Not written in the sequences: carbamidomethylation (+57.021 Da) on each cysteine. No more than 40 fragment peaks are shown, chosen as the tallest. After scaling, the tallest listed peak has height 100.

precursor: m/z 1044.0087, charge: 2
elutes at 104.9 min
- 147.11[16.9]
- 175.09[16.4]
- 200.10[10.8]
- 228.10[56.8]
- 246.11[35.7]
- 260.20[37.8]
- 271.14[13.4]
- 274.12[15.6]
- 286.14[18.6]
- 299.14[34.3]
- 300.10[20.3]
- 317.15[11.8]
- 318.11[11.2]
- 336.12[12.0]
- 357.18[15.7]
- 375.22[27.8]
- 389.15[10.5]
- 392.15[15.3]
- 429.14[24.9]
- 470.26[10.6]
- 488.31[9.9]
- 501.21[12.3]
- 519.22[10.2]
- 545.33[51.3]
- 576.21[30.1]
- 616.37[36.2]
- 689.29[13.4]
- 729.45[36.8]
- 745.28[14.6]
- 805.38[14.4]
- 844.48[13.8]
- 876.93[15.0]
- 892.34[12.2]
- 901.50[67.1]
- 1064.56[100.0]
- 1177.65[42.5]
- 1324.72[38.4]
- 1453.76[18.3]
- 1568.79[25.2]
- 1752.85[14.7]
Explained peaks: {"147.11": "y_1 +K", "260.20": "y_2 +L", "375.22": "y_3 +D", "488.31": "y_4 +L", "545.33": "y_5 +G", "616.37": "y_6 +A", "729.45": "y_7 +L", "844.48": "y_8 +D", "901.50": "y_9 +G", "1064.56": "y_10 +Y", "1177.65": "y_11 +I", "1324.72": "y_12 +F", "1453.76": "y_13 +E", "1568.79": "y_14 +D", "246.11": "b_3 +SGT", "317.15": "b_4 +A", "519.22": "b_5 +W(ox)", "1752.85": "y_15-H2O", "876.93": "y_15-H2O²⁺", "228.10": "b_3-H2O", "299.14": "b_4-H2O", "501.21": "b_5-H2O", "745.28": "b_7-H2O", "892.34": "b_8-H2O", "274.12": "internal-AW(ox)", "286.14": "internal-GDL", "318.11": "internal-W(ox)D", "336.12": "internal-YGD", "389.15": "internal-AW(ox)D", "392.15": "internal-DEF"}
Best hit: SGTAW(ox)DEFIYGDLAGLDLK (90%)
Cleavages seen: 16 of 18
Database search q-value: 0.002
Source protein: Flavodoxin-like domain-containing protein (PANT1444_LOCUS19329, A0A6T7TZC0)
Order taken from the database: S1-T3

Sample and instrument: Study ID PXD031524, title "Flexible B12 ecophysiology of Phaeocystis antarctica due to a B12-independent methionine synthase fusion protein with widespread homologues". Sample from Phaeocystis antarctica. The protease used was trypsin. Acquisition instrument: Q Exactive.